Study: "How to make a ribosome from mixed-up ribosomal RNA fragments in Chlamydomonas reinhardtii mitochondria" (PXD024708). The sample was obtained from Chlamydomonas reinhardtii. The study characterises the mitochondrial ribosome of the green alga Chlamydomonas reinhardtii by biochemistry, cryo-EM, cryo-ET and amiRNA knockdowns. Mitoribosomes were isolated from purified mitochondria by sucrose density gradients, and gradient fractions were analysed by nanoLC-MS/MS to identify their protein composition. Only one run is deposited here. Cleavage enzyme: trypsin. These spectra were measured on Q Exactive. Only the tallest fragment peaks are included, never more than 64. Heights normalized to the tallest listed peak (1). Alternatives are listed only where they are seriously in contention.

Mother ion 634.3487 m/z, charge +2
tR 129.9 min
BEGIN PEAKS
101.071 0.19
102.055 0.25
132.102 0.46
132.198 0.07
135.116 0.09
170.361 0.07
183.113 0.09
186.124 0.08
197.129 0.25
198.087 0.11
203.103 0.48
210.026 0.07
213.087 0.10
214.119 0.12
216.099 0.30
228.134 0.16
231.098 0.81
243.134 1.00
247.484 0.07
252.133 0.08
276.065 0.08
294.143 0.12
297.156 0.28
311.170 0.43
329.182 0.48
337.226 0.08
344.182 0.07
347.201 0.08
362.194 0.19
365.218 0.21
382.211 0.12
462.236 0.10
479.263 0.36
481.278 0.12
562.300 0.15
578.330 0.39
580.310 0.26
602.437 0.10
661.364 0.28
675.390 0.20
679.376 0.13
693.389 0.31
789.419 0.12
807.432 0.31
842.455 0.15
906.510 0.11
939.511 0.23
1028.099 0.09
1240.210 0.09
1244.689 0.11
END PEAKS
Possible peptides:
#1 QSLPPGLNVTEL: 99%
PTMs: none | Chemical formula: C56H94N14O19 | Precursor error: +0.7 ppm | Share of listed intensity explained: 79% | Bonds covered: 8 of 11 | Taxon: Chlamydomonas reinhardtii | Residues the ladder does not order: Q1-S2, P5-G6, T10-E11
Matched peaks: 243.134: y2-H2O, 231.098: int. TE, 329.182: b3, 203.103: int. TE-CO, 132.102: y1, 311.170: b3-H2O, 578.330: int. PPGLNV, 479.263: int. PPGLN, 693.389: b7, 807.432: b8, 216.099: b2, 580.310: b6, 102.055: imm. E, 939.511: y9, 365.218: int. LPPG, 675.390: b7-H2O, 101.071: a1, 362.194: y3, 228.134: int. LN, 562.300: b6-H2O, 842.455: y8, 382.211: int. PGLN, 789.419: b8-H2O, 214.119: int. NV, 481.278: int. PGLNV, 906.510: b9, 198.087: b2-H2O, 213.087: int. TE-H2O, 252.133: int. PPG, 186.124: int. NV-CO, 344.182: y3-H2O